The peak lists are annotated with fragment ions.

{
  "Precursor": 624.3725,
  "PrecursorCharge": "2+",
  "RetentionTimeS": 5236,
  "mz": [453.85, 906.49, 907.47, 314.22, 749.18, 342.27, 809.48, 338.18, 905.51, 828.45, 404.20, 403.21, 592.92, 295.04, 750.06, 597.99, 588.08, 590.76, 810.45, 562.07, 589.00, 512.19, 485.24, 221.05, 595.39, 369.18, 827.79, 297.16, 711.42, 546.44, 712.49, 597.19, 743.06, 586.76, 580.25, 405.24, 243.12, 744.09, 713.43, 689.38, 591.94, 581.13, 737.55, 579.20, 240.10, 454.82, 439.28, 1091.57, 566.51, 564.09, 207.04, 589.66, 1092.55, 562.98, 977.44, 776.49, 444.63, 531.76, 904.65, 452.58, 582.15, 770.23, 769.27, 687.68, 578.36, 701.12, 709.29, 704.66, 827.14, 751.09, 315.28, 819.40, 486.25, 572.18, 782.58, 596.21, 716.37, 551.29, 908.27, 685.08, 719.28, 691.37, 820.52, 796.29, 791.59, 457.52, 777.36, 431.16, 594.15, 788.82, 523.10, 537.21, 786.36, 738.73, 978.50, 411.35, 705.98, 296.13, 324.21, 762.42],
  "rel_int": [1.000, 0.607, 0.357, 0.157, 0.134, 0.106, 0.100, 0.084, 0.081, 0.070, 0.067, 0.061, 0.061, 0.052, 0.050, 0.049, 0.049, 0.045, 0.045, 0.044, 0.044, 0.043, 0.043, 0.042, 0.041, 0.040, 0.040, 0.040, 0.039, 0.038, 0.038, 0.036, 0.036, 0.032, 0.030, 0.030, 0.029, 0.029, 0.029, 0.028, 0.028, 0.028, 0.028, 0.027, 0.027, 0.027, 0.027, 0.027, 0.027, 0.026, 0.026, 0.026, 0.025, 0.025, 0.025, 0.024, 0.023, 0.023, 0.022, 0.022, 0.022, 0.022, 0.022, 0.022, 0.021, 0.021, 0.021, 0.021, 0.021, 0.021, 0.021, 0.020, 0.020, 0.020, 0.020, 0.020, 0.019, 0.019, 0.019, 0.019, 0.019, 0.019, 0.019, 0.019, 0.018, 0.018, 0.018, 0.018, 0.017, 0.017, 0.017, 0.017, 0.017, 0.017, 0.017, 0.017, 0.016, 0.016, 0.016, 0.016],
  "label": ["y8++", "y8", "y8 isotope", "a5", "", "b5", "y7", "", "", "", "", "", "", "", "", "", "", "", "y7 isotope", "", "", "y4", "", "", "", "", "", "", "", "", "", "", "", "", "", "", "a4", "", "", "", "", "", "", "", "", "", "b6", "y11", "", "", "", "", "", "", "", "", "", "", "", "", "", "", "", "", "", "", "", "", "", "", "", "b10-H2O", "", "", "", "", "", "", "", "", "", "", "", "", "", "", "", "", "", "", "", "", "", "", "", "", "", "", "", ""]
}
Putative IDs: {"GVGGAPPTVTLLR[+10.0083]": "99%"}
Mods: a heavy SILAC label on R13 | Molecular formula: C49[13C]6H96N12[15N]4O16 | Calculated monoisotopic mass: 1246.7273 Da | Mass error: +2.5 ppm | Cleavages seen: 4 of 12 | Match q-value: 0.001 | Neutral mass: 1246.730 Da

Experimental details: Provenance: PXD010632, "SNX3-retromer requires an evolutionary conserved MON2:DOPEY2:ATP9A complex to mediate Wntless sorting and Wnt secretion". The sample material stems from Homo sapiens. SILAC-labelled (light/medium/heavy) RPE-1 cells lysed in NP40 buffer; GFP nanotrap immunoisolation; pooled beads eluted in LDS buffer; SDS-PAGE separation; LC-MS/MS on LTQ Orbitrap Velos. Sample conditions: strain: RPE-1; material: cell lysate; extract: GFP nanotrap immunoprecipitation; silac channels: GFP (light), GFP-SNX3 (medium), GFP-SNX12 (heavy). Digestion of the proteins employed trypsin. The mass spectrometer used was LTQ Orbitrap Velos, with CID as the fragmentation method. Expect fragment mass errors of up to 0.5 m/z.